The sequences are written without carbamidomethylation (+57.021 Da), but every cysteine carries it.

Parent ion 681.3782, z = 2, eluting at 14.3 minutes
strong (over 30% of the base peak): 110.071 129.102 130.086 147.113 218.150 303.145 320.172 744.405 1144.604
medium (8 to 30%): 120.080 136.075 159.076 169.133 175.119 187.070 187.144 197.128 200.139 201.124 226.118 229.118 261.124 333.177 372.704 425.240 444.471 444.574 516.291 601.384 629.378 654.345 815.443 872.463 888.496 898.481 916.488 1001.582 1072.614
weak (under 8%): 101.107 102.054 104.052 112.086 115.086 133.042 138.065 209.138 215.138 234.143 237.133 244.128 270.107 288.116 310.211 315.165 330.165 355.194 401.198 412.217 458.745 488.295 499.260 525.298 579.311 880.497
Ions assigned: 101.11 immonium K, 112.09 immonium R-NH3, 129.10 y1-H2O, 130.09 y1-NH3, 136.08 immonium Y, 147.11 y1, 159.08 DA-CO internal, 169.13 PV-CO internal, 187.07 DA internal, 187.14 TL-CO internal, 197.13 PV internal, 200.14 y2-H2O, 201.12 y2-NH3, 215.14 TL internal, 218.15 y2, 229.12 ID internal, 270.11 DAT-H2O internal, 288.12 DAT internal, 303.15 b2-NH3, 310.21 PVI internal, 315.17 y3-H2O, 320.17 b2, 330.17 TLD internal, 333.18 y3, 372.70 b6^2, 425.24 PVID internal, 458.75 b8^2, 488.30 a4, 499.26 b4-NH3, 516.29 b4, 601.38 a5, 629.38 b5, 744.41 b6, 815.44 b7, 888.50 a8, 898.48 b8-H2O, 916.49 b8, 1144.60 b10
Shortlist: {"YRPVIDATLDAK": "99%"}
Modified residues: none
Molecular formula: C61H100N16O19
Matched intensity: 79%
Neutral mass: 1360.742 Da
Residues whose order the peaks leave open: Y1-R2, P3-V4

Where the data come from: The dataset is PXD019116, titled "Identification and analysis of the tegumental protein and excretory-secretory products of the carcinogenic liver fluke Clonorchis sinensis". Species in the dataset: Rattus norvegicus and Clonorchis sinensis. Conditions of this sample: time: adult stage. The digest was prepared with trypsin. Which instrument? LTQ Orbitrap Elite.